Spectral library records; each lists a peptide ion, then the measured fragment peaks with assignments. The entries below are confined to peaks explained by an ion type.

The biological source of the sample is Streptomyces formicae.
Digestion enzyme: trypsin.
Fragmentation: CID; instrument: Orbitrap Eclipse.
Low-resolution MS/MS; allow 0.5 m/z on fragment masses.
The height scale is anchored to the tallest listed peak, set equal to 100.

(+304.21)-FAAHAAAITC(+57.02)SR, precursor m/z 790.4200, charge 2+
424.33	22	a1
452.38	64	b1
523.29	78	y4 or b2
594.43	62	b3
636.29	20	y5
703.47	22	a4
731.48	61	b4
760.47	41	y7-H2O
778.35	23	y7
781.42	48	p-H2O^2+
802.45	25	b5
849.42	58	y8
944.53	23	b7
986.49	78	y9
1057.56	100	y10
1128.59	98	y11
Assignment confidence: 0.99

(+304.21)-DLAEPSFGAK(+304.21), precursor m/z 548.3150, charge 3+
363.73	17	y4^2+
446.80	25	y6-H2O^2+
450.22	10	b6-H2O^2+
451.33	75	y1
452.36	7	y1 iso1
455.80	81	y6^2+
459.26	5	b6^2+
520.32	8	y7^2+
522.41	42	y2
523.73	100	b7-H2O^2+
532.76	14	b7^2+
533.32	12	b2
561.31	44	b8^2+
579.40	79	y3
580.42	11	y3 iso1
596.84	56	b9^2+
604.43	7	b3
733.43	85	b4
734.47	17	b4 iso1
899.53	8	b6-H2O
917.49	10	b6
Assignment confidence: 0.99

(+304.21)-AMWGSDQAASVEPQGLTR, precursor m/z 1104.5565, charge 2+
376.30	12	b1
507.31	23	b2
671.43	95	y6
693.39	23	b3
750.38	9	b4
800.42	26	y7
837.39	7	b5
899.47	11	y8
952.47	69	b6
986.52	35	y9
1052.55	27	a7
1057.60	34	y10
1080.51	20	b7
1128.56	17	y11
1151.55	25	b8
1222.61	38	b9
1239.60	19	y12-NH3
1256.63	76	y12
1257.62	17	y12 iso1
1309.62	16	b10
1371.72	12	y13
1390.71	26	b11-H2O
1408.70	16	b11
1458.71	15	y14
1515.73	66	y15
1516.60	8	y15 iso1
1519.64	7	b12-H2O
1537.79	100	b12
1538.81	10	b12 iso1
1701.84	40	y16
1832.85	43	y17
Assignment confidence: 0.99